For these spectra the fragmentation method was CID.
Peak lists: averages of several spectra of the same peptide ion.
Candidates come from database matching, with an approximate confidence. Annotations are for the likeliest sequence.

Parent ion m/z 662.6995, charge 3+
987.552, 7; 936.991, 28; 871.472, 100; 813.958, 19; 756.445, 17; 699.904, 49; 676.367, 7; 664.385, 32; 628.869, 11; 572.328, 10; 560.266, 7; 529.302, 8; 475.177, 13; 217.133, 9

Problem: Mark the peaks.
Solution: 871.47 -> y16²⁺, 699.90 -> y13²⁺, 664.39 -> y12²⁺, 936.99 -> y17²⁺, 813.96 -> y15²⁺, 756.45 -> y14²⁺, 475.18 -> b4, 628.87 -> y11²⁺, 572.33 -> y10²⁺, 217.13 -> a2, 529.30 -> y5, 987.55 -> y9, 676.37 -> y6

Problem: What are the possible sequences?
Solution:
#1 LMDDLAALRPTIFASVPR, probability 99%

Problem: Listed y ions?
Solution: y5, y6, y9, y10, y11, y12, y13, y14, y15, y16 and y17.

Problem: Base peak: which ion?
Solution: The ion at m/z 871.472 is y16²⁺, corresponding to the last 16 residues (DDLAALRPTIFASVPR), charge 2+.